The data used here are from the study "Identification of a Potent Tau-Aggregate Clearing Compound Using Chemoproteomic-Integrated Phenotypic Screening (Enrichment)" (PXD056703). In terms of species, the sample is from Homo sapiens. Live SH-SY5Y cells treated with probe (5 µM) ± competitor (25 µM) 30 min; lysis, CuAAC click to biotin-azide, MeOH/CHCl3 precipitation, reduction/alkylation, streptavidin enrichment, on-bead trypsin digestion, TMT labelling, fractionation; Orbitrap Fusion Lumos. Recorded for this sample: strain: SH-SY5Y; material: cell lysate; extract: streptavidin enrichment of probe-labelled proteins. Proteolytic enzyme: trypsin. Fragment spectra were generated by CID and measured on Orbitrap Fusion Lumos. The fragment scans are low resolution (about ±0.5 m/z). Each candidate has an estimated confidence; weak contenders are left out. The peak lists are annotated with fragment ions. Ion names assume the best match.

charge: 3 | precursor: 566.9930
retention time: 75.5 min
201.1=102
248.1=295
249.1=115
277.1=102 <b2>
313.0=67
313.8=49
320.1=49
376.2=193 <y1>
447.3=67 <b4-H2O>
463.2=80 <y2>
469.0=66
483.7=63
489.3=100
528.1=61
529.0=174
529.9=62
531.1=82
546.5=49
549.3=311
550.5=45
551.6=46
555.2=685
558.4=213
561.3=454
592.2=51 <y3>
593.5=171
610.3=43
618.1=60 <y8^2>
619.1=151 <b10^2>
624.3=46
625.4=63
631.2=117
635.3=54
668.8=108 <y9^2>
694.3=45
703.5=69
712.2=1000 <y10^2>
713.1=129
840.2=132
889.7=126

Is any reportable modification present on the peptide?
Yes, namely a TMT 6/10/11-plex tag on K12.

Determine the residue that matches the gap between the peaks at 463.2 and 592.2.
Gap of 129.0 observed, consistent with residue mass 129.0 for glutamate (E).

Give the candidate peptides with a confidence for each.
LYSTIRPYLESK(tmt), almost certain, 99%

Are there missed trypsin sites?
None present.

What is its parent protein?
RRP12-like protein (RRP12, Q5JTH9), residues 772 to 783.

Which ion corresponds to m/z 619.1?
That peak, m/z 619.1, is b10^2: the first 10 residues (LYSTIRPYLE), charge 2+.

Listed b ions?
b2 and b10.